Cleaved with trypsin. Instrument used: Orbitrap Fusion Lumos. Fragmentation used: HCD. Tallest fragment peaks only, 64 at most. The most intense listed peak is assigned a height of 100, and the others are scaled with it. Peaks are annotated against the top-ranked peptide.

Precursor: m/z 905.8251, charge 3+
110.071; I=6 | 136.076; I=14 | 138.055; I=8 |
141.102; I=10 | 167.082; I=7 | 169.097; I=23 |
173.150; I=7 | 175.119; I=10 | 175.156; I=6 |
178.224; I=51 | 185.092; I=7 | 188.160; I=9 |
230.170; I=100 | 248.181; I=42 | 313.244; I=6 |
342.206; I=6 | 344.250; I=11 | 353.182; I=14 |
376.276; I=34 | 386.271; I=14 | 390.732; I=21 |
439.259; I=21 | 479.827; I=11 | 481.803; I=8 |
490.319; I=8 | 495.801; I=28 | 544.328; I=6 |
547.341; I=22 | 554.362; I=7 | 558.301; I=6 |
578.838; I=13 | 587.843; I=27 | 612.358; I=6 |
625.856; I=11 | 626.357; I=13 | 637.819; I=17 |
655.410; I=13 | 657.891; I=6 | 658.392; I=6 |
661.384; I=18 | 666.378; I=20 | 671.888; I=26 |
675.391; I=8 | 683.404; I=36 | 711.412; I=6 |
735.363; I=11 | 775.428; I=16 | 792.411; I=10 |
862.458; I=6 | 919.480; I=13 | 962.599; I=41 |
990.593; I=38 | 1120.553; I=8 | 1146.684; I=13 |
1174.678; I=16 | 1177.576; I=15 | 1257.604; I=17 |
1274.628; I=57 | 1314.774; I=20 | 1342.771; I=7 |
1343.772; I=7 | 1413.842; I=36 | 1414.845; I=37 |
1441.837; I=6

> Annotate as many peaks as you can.
- y1 +K[TMT6plex], 376.276
- y2 +N, 490.319
- y3 +G, 547.341
- y4 +N, 661.384
- y5 +N, 775.428
- y6 +S, 862.458
- y7 +G, 919.480
- y10 +GGS, 1120.553
- y11 +G, 1177.576
- y12 +P, 1274.628
- y12^2, 637.819
- b1 +[TMT6plex]-R, 386.271
- b3 +PA, 554.362
- b4 +E, 683.404
- b4^2, 342.206
- b5^2 +P, 390.732
- b6^2 +P, 439.259
- b7 +L, 990.593
- b7^2, 495.801
- b8^2 +P, 544.328
- b9 +S, 1174.678
- b9^2, 587.843
- b11 +PA, 1342.771
- b11^2, 671.888
- b12 +V, 1441.837
- y12-17, 1257.604
- b4-17, 666.378
- b9-18^2, 578.838
- a4, 655.410
- a7, 962.599
- a9, 1146.684
- a11, 1314.774
- a12, 1413.842
- internal PA-28, 141.102
- internal PS-18, 167.082
- internal PA, 169.097
- internal PS, 185.092
- internal PSPA, 353.182
- intact tag, 230.170
- b11+i, 1343.772
- a12+i, 1414.845

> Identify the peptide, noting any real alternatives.
[TMT6plex]-RPAEPPLPSPAVPGGGSGSNNGNK[TMT6plex]
Reliability: firm

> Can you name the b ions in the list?
b1, b3, b4, b5, b6, b7, b8, b9, b11 and b12.

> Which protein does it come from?
Ribonucleoprotein PTB-binding 1 (Raver1, Q9CW46), residues 543 to 566; number of other genes with the same peptide: 1.

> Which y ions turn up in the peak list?
y1, y2, y3, y4, y5, y6, y7, y10, y11 and y12.

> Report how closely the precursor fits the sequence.
The expected m/z is 905.8241, making the error +1.1 ppm.